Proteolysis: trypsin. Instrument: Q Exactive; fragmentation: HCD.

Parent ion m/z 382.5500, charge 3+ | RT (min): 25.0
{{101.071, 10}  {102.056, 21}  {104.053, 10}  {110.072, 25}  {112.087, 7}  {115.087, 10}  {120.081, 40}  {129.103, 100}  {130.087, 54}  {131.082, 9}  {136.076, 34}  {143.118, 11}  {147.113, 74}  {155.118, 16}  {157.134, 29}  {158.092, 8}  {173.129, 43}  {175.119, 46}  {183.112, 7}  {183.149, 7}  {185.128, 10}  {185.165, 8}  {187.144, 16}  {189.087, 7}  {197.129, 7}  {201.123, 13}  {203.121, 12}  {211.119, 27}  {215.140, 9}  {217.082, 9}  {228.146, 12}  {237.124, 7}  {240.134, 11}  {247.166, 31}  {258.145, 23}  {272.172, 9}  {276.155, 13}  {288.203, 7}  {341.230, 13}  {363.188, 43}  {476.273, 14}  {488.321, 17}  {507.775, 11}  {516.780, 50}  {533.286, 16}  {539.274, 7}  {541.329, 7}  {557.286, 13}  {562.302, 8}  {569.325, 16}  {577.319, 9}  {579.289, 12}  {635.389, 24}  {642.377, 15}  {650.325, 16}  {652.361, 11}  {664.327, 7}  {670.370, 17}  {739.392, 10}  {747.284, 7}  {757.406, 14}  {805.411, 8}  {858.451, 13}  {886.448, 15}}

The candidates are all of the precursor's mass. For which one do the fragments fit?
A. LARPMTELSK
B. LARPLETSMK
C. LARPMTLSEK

Option C: LARPMTLSEK.

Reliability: 99%
Peak labels:
immonium E 102.056
immonium M 104.053
immonium R-NH3 112.087
y1-H2O 129.103
y1-NH3 130.087
y1 147.113
a2 157.134
b2 185.128
y2-H2O 258.145
y2 276.155
b3 341.230
y3 363.188
y4 476.273
y9-H2O 2+ 507.775
y9 2+ 516.780
a5 541.329
b5 569.325
y5 577.319
a6 642.377
b6-H2O 652.361
b6 670.370
y7 805.411